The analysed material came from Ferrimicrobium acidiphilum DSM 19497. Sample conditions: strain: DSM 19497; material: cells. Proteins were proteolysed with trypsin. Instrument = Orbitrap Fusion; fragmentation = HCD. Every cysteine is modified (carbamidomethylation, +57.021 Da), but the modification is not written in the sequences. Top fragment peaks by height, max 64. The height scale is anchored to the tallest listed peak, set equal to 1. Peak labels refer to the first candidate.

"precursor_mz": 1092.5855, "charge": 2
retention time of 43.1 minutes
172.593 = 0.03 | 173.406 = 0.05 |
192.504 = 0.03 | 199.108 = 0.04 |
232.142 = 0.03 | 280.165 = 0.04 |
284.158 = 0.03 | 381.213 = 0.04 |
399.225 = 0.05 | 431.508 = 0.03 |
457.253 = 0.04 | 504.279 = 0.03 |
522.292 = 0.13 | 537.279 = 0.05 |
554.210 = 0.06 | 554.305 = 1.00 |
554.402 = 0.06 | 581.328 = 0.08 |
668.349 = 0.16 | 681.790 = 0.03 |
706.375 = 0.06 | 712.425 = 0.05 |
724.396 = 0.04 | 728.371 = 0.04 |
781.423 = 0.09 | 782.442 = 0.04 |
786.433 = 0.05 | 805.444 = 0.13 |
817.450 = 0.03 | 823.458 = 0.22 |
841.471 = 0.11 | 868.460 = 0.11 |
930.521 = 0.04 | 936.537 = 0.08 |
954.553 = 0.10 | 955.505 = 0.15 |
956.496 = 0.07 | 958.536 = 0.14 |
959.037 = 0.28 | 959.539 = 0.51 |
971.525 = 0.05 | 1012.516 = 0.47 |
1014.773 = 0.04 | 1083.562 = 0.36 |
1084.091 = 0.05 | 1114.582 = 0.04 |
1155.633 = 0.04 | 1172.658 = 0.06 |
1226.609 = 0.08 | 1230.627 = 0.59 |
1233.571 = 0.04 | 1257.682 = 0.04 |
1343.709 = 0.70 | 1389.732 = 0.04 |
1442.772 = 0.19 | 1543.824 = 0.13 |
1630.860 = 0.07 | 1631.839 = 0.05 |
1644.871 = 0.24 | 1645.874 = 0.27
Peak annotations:
| m/z | ion |
|---|---|
| 232.142 | y2 |
| 457.253 | y4 |
| 554.305 | y5 |
| 668.349 | y6 |
| 781.423 | y7 |
| 868.460 | y8 |
| 955.505 | y9 |
| 1012.516 | y10 |
| 1083.562 | y11 |
| 1230.627 | y12 |
| 1343.709 | y13 |
| 1442.772 | y14 |
| 1543.824 | y15 |
| 1644.871 | y16 |
| 971.525 | y19++ |
| 841.471 | b8 |
| 954.553 | b9 |
| 1172.658 | b11 |
| 1630.860 | b16 |
| 537.279 | y5-NH3 |
| 522.292 | b5-H2O |
| 724.396 | b7-H2O |
| 823.458 | b8-H2O |
| 936.537 | b9-H2O |
| 199.108 | internal-PT |
| 399.225 | internal-PTVT |
| 1645.874 | y16 13C |
Likeliest peptide: ELPTVTTVIFAGSSLNPPQGR
Certainty: secure
Mods: none | Molecular formula: C97H158N26O31 | Calculated monoisotopic mass: 2183.1586 Da | Error: -1.0 ppm | Share of listed intensity explained: 70% | Bonds covered: 15 of 20 | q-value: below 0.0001 | Protein: Acetyl-coenzyme A synthetase (acsA3, A0A0D8FSF9) | Protein positions: 214-234 | Species: Ferrimicrobium acidiphilum | Residues the ladder does not order: E1-L2, P3-V5, P18-Q19, G20-R21